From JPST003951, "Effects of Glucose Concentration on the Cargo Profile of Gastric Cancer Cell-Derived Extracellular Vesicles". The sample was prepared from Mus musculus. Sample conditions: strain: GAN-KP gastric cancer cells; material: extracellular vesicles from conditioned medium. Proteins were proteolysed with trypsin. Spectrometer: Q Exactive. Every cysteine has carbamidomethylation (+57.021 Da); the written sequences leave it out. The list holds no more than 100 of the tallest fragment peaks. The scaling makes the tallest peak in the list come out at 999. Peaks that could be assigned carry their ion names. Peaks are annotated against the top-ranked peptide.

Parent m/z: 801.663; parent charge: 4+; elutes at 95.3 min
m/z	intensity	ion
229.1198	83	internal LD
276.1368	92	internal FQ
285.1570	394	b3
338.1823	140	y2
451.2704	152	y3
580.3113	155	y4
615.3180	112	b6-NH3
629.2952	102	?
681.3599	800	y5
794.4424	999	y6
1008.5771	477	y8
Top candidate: NGLSFIETSALDSTNVEAAFQTILTEIYR
ID confidence: 90%
Alternatives: none found
Mods: none; Elemental formula: C142H223N35O49; Theoretical neutral mass: 3202.6034 Da; Explained intensity: 97%; Bond coverage: 7 of 28; Taxon: Mus musculus